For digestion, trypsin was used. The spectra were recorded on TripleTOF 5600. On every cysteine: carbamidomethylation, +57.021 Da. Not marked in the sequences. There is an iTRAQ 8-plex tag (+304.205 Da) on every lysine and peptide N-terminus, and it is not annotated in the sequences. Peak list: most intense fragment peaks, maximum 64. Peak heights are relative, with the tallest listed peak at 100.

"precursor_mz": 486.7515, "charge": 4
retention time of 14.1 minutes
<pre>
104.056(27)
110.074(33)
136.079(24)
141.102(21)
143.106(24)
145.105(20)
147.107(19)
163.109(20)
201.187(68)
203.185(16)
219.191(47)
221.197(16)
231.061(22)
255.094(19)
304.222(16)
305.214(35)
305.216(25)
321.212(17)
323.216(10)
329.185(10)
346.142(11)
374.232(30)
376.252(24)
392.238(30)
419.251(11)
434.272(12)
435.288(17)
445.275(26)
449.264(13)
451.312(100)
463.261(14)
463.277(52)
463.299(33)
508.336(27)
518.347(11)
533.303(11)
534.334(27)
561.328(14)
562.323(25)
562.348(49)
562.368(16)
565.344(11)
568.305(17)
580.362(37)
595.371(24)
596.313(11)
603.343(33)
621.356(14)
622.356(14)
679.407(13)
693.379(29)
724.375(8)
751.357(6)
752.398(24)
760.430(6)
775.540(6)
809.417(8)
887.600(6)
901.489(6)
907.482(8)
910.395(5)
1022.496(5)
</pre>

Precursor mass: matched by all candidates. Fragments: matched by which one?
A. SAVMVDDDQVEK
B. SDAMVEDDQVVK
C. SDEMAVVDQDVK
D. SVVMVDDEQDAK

A

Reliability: 99%
Interpreted peaks:
y1 451.31
b2 463.28
b3 562.35
y2 580.36
b1 392.24
b4 693.38
b2-H2O 445.28
a2 435.29
MVD internal 346.14
b6 907.48
b7 1022.50